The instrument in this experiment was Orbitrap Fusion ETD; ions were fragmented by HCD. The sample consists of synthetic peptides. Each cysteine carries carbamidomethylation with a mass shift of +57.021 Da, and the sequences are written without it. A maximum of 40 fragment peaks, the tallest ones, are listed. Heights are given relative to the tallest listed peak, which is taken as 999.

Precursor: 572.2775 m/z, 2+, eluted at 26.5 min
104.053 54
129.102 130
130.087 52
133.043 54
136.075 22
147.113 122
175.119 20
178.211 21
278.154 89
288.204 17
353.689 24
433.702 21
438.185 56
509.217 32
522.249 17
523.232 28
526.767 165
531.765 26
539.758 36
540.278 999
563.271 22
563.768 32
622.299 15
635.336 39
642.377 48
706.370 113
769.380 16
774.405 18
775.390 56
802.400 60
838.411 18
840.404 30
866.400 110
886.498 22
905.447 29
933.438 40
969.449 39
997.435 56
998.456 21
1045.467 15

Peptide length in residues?
It contains 9 residues.

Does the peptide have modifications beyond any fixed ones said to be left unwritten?
Yes, it has oxidation on M1.

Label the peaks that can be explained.
540.278 precursor-CH4SO++
129.102 y1-H2O
147.113 y1
706.370 b6
866.400 b7
278.154 y2
802.400 b7-CH4SO
438.185 y3
997.435 b8
104.053 imm M
133.043 imm C(cam)
130.087 y1-NH3
642.377 b6-CH4SO
933.438 b8-CH4SO
969.449 a8
635.336 b5
563.768 precursor-NH3++
509.217 y4
840.404 y7
353.689 b6++
563.271 precursor-H2O++
433.702 b7++
838.411 a7
522.249 b4
769.380 y6
622.299 y5

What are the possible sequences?
M(ox)RAFLACMK (confidence 0.99)

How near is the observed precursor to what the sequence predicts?
Error in ppm: +0.5 (calculated m/z 572.2772).

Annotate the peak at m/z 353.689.
You are looking at b6++ at m/z 353.689, which corresponds to the first 6 residues (MRAFLA), charge 2+.